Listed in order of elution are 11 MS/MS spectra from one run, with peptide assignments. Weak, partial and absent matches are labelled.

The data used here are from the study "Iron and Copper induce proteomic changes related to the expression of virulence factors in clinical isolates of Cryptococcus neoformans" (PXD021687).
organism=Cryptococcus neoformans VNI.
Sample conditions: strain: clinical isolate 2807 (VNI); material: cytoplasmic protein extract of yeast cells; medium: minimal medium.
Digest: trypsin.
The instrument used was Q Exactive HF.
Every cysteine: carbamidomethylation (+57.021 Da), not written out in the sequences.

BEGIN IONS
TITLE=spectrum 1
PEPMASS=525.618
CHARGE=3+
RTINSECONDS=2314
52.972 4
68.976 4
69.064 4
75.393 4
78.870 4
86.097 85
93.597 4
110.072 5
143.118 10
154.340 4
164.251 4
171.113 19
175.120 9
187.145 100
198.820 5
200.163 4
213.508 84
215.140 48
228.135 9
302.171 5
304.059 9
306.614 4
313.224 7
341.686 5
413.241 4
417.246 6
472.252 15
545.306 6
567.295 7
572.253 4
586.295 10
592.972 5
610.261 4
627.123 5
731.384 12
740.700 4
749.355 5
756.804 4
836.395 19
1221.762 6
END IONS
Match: LGGLTHQVSHQLER
Probability correct: 0.99
Mods: none | Bonds covered: 8 of 13
Peaks accounted for: y1+ = 175.12, y3+ = 417.25, y4+ = 545.31, y5++ = 341.69, y9++ = 567.30, y13++ = 731.38, b2+ = 171.11, b3+ = 228.14, a2+ = 143.12, immonium L/I = 86.10, immonium H = 110.07

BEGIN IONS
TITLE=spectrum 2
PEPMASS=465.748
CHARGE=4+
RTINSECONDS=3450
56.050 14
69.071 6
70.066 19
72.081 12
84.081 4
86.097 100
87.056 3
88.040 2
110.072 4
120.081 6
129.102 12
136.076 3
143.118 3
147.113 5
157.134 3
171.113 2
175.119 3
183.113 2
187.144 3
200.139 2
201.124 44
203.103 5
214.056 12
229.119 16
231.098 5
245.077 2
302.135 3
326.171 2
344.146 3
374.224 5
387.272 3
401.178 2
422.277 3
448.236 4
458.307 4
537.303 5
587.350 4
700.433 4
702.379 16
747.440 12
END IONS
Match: IDERPGLNM(+15.99)APLDFKK
Probability correct: 0.90
Mods: oxidation on M9 | Bonds covered: 6 of 15
Peaks accounted for: y1+ = 147.11, y3+ = 422.28, y4+ = 537.30, y6+ = 747.44, y6++ = 374.22, b2+ = 229.12, b8++ = 448.24, y1-H2O+ = 129.10, a2+ = 201.12, internal-GL-CO = 143.12, internal-GL = 171.11, internal-DE = 245.08, internal-PLD = 326.17, internal-DER = 401.18, immonium P = 70.07, immonium K-NH3 = 84.08, immonium L/I = 86.10, immonium N = 87.06, immonium D = 88.04, immonium F = 120.08

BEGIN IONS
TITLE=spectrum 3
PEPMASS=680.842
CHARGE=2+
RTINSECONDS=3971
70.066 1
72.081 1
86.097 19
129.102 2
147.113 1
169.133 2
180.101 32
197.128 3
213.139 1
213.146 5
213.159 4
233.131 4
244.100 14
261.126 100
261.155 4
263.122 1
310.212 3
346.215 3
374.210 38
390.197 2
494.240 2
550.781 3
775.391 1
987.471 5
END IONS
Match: IM(+15.99)IPDGTNLENK
Probability correct: 0.99
Mods: oxidation on M2 | Bonds covered: 6 of 11
Peaks accounted for: y1+ = 147.11, y2+ = 261.16, y3+ = 390.20, y7+ = 775.39, y9+ = 987.47, y9++ = 494.24, y10++ = 550.78, b2+ = 261.13, b3+ = 374.21, y1-H2O+ = 129.10, b2-CH4SO+ = 197.13, b3-CH4SO+ = 310.21, a2+ = 233.13, a3+ = 346.22, immonium P = 70.07, immonium L/I = 86.10

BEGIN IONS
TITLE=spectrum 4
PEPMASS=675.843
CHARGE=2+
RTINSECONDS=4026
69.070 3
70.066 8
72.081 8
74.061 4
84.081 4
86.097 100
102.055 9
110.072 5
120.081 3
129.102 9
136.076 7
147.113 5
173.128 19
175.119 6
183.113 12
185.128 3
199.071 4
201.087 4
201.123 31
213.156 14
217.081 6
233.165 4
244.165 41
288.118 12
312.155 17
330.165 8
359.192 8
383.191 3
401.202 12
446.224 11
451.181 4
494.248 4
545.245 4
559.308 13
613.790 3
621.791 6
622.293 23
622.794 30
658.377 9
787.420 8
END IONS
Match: ISEAYEVLSDPK
Probability correct: 0.99
Mods: none | Bonds covered: 10 of 11
Peaks accounted for: y1+ = 147.11, y2+ = 244.17, y3+ = 359.19, y4+ = 446.22, y5+ = 559.31, y6+ = 658.38, y7+ = 787.42, b2+ = 201.12, b3+ = 330.17, b4+ = 401.20, y1-H2O+ = 129.10, b2-H2O+ = 183.11, b3-H2O+ = 312.16, b4-H2O+ = 383.19, a2+ = 173.13, internal-SE-H2O = 199.07, internal-EA = 201.09, internal-SE = 217.08, internal-SEA = 288.12, internal-SEAY = 451.18, immonium P = 70.07, immonium V = 72.08, immonium K-NH3 = 84.08, immonium L/I = 86.10, immonium E = 102.06, immonium Y = 136.08

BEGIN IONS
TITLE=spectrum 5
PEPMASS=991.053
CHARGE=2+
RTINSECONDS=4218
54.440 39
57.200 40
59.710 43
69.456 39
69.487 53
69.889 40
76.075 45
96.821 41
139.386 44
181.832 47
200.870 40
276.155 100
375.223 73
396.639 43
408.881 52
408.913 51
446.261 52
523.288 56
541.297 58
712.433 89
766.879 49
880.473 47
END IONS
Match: LGSTTVGITTPHGTVLAVEK
Probability correct: 0.60
Peaks accounted for: y2+ = 276.16, y3+ = 375.22, y4+ = 446.26, b6-H2O+ = 541.30

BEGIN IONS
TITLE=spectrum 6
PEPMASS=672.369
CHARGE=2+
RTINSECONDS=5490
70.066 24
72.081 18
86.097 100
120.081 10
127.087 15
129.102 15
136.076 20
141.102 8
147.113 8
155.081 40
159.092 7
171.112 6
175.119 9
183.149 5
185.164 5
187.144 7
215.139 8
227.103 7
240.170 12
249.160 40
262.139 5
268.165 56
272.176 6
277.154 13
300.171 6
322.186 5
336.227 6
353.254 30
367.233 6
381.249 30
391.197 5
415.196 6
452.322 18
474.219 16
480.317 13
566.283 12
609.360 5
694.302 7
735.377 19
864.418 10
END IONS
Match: GPLLVEGDFIQR
Probability correct: 0.98
Mods: none | Bonds covered: 6 of 11
Peaks accounted for: y1+ = 175.12, y6+ = 735.38, y7+ = 864.42, b2+ = 155.08, b3+ = 268.17, b4+ = 381.25, b5+ = 480.32, b6+ = 609.36, a2+ = 127.09, a3+ = 240.17, a4+ = 353.25, a5+ = 452.32, immonium P = 70.07, immonium V = 72.08, immonium L/I = 86.10, immonium F = 120.08

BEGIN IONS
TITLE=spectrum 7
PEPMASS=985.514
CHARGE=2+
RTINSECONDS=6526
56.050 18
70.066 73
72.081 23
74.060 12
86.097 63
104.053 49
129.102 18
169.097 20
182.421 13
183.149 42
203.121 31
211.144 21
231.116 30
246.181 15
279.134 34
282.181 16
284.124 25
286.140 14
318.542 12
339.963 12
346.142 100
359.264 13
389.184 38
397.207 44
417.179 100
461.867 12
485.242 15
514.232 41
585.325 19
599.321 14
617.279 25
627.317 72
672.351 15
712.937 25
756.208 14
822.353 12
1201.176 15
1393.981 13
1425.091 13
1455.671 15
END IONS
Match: MVDAPIPDITQDTDVIVK
Probability correct: 0.90
Mods: none | Bonds covered: 7 of 17
Peaks accounted for: y2+ = 246.18, y3+ = 359.26, y12++ = 672.35, b2+ = 231.12, b3+ = 346.14, b4+ = 417.18, b5+ = 514.23, b6+ = 627.32, y1-H2O+ = 129.10, a2+ = 203.12, a4+ = 389.18, a6+ = 599.32, internal-AP = 169.10, internal-PI-CO = 183.15, internal-PI = 211.14, internal-API = 282.18, internal-DAP = 284.12, internal-VDA = 286.14, internal-DAPI = 397.21, immonium P = 70.07, immonium V = 72.08, immonium T = 74.06, immonium L/I = 86.10, immonium M = 104.05

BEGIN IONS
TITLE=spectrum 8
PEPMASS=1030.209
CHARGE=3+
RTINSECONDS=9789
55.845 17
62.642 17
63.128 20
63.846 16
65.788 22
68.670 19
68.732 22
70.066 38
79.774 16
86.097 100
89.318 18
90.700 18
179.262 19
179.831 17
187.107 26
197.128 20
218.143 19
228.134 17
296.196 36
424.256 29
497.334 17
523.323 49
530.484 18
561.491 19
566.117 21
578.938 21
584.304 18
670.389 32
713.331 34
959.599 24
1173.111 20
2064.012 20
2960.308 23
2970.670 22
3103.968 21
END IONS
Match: GGIPVVFPIFGPPPPSPPEYASLGQHGFAR
Probability correct: 0.60
Peaks accounted for: b3+ = 228.13, b5+ = 424.26, b6+ = 523.32, b7+ = 670.39, internal-PVV = 296.20, immonium P = 70.07, immonium L/I = 86.10

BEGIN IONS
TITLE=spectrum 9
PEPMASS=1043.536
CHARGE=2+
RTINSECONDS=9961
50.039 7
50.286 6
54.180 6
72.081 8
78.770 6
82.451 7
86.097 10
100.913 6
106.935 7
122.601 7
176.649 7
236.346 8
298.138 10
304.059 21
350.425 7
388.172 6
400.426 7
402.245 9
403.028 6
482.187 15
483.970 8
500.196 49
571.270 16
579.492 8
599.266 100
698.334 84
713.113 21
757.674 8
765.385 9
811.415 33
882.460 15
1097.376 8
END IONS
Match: (-17.03)-QSVSDVVIAVPGWFTDVQR
Probability correct: 0.90
Mods: cyclisation to pyroglutamate on the N-terminus | Bonds covered: 8 of 18
Peaks accounted for: y3+ = 402.25, y6+ = 765.39, b3+ = 298.14, b5+ = 500.20, b6+ = 599.27, b7+ = 698.33, b8+ = 811.42, b9+ = 882.46, b5-H2O+ = 482.19, a6+ = 571.27, immonium V = 72.08, immonium L/I = 86.10

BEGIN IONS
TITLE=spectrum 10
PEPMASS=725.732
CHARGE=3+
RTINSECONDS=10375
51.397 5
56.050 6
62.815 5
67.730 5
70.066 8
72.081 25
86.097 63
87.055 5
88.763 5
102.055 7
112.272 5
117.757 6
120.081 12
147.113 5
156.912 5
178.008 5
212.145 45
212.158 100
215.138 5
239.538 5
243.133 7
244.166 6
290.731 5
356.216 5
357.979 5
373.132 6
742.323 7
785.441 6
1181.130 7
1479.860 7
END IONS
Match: ELLVHNLSELELLLMHSGK
Probability correct: 0.60
Peaks accounted for: y1+ = 147.11, y7+ = 785.44, b2+ = 243.13, b3+ = 356.22, a1+ = 102.06, a2+ = 215.14, immonium V = 72.08, immonium L/I = 86.10, immonium N = 87.06

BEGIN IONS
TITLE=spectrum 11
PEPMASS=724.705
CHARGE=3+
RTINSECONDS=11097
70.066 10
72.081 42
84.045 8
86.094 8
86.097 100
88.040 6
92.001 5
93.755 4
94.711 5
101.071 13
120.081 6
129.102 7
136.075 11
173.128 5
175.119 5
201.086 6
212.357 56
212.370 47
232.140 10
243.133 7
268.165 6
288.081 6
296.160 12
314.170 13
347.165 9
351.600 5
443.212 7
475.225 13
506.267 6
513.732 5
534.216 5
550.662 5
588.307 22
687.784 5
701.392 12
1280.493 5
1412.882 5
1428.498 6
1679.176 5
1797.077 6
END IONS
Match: (+42.01)-ASIESYVDHTVQVILQDGR
Probability correct: 0.99
Mods: acetylation on the N-terminus | Bonds covered: 9 of 18
Peaks accounted for: y1+ = 175.12, y2+ = 232.14, y3+ = 347.17, y4+ = 475.23, y5+ = 588.31, y6+ = 701.39, b2+ = 201.09, b3+ = 314.17, b4+ = 443.21, b3-H2O+ = 296.16, b9-H2O++ = 513.73, internal-IE = 243.13, immonium V = 72.08, immonium E-H2O = 84.05, immonium L/I = 86.10, immonium D = 88.04, immonium Q = 101.07, immonium Y = 136.08